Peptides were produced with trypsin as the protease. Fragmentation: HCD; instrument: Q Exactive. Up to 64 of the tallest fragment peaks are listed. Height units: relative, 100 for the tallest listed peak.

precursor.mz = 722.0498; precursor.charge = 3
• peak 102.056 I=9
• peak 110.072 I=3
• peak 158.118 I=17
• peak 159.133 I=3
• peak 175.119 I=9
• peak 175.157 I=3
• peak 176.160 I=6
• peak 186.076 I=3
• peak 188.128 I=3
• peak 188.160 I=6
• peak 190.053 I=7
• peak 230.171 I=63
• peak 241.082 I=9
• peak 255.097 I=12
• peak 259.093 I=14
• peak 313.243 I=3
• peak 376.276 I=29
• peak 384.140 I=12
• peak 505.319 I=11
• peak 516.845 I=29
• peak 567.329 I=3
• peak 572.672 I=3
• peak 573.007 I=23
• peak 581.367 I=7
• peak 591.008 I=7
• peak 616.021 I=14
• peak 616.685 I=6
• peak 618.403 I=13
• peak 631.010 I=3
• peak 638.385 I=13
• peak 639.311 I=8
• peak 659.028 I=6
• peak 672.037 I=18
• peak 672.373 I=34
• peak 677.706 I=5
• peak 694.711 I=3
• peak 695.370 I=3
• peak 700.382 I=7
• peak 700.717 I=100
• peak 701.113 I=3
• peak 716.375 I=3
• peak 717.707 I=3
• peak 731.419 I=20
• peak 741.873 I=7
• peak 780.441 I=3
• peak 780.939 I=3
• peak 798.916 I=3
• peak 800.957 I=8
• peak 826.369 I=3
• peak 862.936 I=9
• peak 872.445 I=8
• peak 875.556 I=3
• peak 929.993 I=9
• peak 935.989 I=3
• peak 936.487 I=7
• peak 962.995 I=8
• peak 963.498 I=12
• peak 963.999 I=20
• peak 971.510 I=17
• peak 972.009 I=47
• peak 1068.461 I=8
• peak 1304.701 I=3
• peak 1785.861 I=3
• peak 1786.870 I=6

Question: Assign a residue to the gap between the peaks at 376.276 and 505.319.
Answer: A gap of 129.043 fits glutamate (E), residue mass 129.043.

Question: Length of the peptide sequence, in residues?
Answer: It contains 14 residues.

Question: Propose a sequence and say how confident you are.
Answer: (ac)-M(ox)EEVRGENEGK(tmt)LEK(tmt)
Estimated probability: 99%
Next best: none

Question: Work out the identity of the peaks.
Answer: 376.276 = y1; 505.319 = y2; 618.403 = y3; 516.845 = y5(2+); 581.367 = y6(2+); 638.385 = y7(2+); 731.419 = y9(2+); 573.007 = y11(3+); 616.021 = y12(3+); 190.053 = b1; 800.957 = y10-17(2+); 255.097 = b2-64; 384.140 = b3-64; 639.311 = b5-64; 1068.461 = b9-64; 700.717 = precursor-64(3+); 716.375 = precursor-17(3+); 102.056 = imm(E); 230.171 = cleaved tag